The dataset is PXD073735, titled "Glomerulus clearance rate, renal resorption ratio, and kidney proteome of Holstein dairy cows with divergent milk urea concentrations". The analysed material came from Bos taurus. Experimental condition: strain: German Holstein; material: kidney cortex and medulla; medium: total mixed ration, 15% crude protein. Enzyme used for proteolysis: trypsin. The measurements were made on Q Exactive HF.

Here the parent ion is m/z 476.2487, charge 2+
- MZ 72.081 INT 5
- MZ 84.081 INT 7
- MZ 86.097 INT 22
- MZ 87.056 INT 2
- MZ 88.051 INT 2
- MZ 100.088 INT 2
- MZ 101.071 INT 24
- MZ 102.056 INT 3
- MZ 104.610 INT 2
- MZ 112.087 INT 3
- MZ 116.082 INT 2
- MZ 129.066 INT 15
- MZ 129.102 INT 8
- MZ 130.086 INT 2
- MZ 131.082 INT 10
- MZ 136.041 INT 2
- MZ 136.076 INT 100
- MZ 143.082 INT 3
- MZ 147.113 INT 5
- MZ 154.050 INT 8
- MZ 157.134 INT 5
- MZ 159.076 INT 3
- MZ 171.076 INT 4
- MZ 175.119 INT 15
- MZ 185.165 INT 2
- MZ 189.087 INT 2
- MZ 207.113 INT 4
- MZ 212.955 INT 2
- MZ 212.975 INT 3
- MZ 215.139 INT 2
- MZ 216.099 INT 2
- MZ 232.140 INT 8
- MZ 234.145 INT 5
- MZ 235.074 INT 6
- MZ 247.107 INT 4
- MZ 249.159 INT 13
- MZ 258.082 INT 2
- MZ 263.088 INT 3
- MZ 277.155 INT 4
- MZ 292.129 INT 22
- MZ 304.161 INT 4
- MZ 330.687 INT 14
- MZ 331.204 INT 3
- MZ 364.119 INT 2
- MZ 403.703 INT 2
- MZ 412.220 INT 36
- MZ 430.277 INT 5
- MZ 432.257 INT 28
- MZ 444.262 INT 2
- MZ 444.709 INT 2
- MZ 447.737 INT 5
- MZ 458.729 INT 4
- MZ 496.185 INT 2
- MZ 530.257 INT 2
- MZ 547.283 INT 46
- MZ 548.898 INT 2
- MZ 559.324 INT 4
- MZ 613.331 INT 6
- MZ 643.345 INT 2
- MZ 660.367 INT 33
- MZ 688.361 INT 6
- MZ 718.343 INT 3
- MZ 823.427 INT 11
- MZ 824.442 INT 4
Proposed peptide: GAYLDKER, probability 99%
Mods: none
Formula: C41H66N12O14
Precursor error: +0.7 ppm
Explained intensity: 73%
Cleavages seen: 7 of 7
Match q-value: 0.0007
From protein: Hydroxyproline dehydrogenase (PRODH2, A6QQ74)
Species: Bos taurus
Labelled peaks:
* 136.076 = immonium Y
* 547.283 = y4
* 412.220 = y6^2
* 660.367 = y5
* 432.257 = y3
* 101.071 = a2
* 86.097 = immonium L/I
* 292.129 = b3
* 175.119 = y1
* 129.066 = b2
* 330.687 = y5^2
* 249.159 = internal YL-CO
* 823.427 = y6
* 84.081 = immonium K-NH3
* 447.737 = y7^2
* 304.161 = y2
* 277.155 = internal YL
* 102.056 = immonium E
* 112.087 = immonium R-NH3
* 403.703 = y6-NH3^2
* 643.345 = y5-NH3
* 530.257 = y4-NH3